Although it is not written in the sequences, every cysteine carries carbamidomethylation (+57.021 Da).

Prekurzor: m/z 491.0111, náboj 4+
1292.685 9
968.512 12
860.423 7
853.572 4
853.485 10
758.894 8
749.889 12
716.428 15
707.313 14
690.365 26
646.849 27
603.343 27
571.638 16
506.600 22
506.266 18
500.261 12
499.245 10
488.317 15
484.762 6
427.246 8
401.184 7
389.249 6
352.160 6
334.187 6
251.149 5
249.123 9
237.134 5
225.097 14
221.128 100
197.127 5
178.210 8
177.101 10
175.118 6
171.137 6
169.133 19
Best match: TFPVHSPNIDHIDVLTR - very high
Mods: none
Elemental formula: C88H137N25O26
Calculated monoisotopic mass: 1960.0167 Da
Bond coverage: 11 of 16
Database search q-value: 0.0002
Taxon: Mycolicibacterium smegmatis
Observed mass: 1960.015 Da
Order not shown by the fragments: T1-F2, P3-V4, P7-I9, L15-T16
Peak assignments:
1292.685 9 y11
968.512 12 y8
860.423 7 ?
853.572 4 ?
853.485 10 y7
758.894 8 y13^2+
749.889 12 y13-H2O^2+
716.428 15 y6
707.313 14 ?
690.365 26 y12^2+
646.849 27 y11^2+
603.343 27 y5
571.638 16 y15^3+
506.600 22 y13^3+ isotope
506.266 18 y13^3+
500.261 12 ?
499.245 10 ?
488.317 15 y4
484.762 6 y8^2+
427.246 8 y7^2+
401.184 7 ?
389.249 6 y3
352.160 6 ?
334.187 6 PVH internal
251.149 5 HI internal
249.123 9 b2
237.134 5 VH internal
225.097 14 HS internal
221.128 100 a2
197.127 5 PV internal
178.210 8 ?
177.101 10 ?
175.118 6 y1
171.137 6 ?
169.133 19 PV-CO internal

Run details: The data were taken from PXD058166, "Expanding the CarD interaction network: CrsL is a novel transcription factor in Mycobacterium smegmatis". The sample is from Mycolicibacterium smegmatis. Experimental condition: material: cells; genotype: wild type (untagged); time: stationary phase (24 h); medium: Middlebrook 7H9 with 0.2% glycerol and 0.05% Tween 80; extract: anti-FLAG immunoprecipitation eluate. Cleavage enzyme: trypsin. Acquisition: HCD on Orbitrap Fusion Lumos.